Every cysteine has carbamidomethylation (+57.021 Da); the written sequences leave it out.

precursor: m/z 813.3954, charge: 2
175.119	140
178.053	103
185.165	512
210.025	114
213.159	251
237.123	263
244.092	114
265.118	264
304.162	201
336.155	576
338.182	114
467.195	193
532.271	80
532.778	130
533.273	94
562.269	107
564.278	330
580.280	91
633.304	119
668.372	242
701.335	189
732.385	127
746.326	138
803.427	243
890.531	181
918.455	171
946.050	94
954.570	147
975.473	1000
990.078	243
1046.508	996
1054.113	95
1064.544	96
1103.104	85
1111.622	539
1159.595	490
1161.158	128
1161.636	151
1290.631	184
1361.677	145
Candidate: TYAMLAGDASILDER
Conf.: confident, 99%
Mods: none; Monoisotopic mass: 1624.7767 Da; Backbone bonds with an ion: 11 of 14; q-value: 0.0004; Protein: Allophycocyanin beta chain (apcB, Q01952); Position in protein: 93-107; Organism: Synechocystis sp.; Order not shown by the fragments: T1-Y2, S10-I11, L12-D13
Assignments: 975.473 y9+, 1046.508 y10+, 336.155 b3+, 1159.595 y11+, 265.118 b2+, 237.123 a2+, 803.427 y7+, 304.162 y2+, 467.195 b4+, 1290.631 y12+, 918.455 y8+, 1361.677 y13+, 175.119 y1+, 732.385 y6+, 633.304 b6-H2O+, 244.092 internal AGD, 562.269 b5-H2O+, 580.280 b5+, 532.271 y4+

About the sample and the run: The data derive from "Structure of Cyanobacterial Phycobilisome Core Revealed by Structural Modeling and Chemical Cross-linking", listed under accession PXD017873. The sample is from Synechocystis sp. PCC 6803 substr. GT-S. Recorded for this sample: treatment: BS3 chemical cross-linking. Peptides were generated by digestion with trypsin. MS/MS acquired on Q Exactive HF.